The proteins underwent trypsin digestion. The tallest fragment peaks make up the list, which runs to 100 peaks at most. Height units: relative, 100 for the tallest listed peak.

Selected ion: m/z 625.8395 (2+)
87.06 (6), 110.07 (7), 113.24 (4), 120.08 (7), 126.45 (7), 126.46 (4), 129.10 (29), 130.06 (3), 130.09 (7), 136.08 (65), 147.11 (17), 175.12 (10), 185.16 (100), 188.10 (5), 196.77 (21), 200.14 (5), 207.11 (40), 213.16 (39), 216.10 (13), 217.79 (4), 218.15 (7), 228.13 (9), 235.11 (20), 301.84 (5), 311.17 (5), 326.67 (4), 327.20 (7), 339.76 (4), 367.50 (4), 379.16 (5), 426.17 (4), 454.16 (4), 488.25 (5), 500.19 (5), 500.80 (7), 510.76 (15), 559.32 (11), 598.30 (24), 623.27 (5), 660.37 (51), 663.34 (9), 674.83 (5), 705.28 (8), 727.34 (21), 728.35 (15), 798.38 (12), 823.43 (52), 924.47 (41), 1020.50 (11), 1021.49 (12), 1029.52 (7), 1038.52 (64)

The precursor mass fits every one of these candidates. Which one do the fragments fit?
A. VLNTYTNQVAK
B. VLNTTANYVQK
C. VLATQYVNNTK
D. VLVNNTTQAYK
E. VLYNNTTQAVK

A = VLNTYTNQVAK.

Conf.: firm, 99%
Annotated peaks: 147.11 = y1, 218.15 = y2, 559.32 = y5, 660.37 = y6, 823.43 = y7, 924.47 = y8, 1038.52 = y9, 213.16 = b2, 327.20 = b3, 129.10 = y1-H2O, 130.09 = y1-NH3, 200.14 = y2-H2O, 1020.50 = y9-H2O, 1021.49 = y9-NH3, 510.76 = y9-H2O^2+, 185.16 = a2, 188.10 = internal NT-CO, 216.10 = internal NT, 228.13 = internal LN, 87.06 = imm N, 136.08 = imm Y